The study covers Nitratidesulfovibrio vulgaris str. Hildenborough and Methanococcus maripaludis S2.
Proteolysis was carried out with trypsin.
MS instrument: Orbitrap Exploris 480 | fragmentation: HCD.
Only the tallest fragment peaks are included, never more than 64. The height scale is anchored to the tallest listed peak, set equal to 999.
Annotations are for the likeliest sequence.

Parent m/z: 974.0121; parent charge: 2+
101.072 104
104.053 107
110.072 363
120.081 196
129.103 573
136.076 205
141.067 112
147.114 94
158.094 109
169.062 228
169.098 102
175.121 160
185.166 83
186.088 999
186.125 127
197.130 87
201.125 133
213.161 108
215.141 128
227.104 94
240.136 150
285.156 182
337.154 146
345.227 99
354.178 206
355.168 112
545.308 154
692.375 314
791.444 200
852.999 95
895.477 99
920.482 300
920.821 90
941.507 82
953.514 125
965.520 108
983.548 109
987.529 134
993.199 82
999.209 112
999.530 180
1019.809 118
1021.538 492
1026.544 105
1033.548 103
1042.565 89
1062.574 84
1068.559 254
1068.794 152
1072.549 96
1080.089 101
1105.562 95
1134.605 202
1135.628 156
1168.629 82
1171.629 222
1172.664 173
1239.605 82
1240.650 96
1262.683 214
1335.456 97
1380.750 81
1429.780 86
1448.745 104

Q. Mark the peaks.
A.
Imm-Q: 101.072
Imm-F: 120.081
y1-NH3: 158.094
y1: 175.121
y3: 345.227
y5: 545.308
y6: 692.375
y7: 791.444
y8: 920.482
y9: 1021.538
y12: 1262.683
y14: 1448.745

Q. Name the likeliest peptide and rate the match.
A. LKEQGEGALTEVFAEGIR
Chance of being right: 95%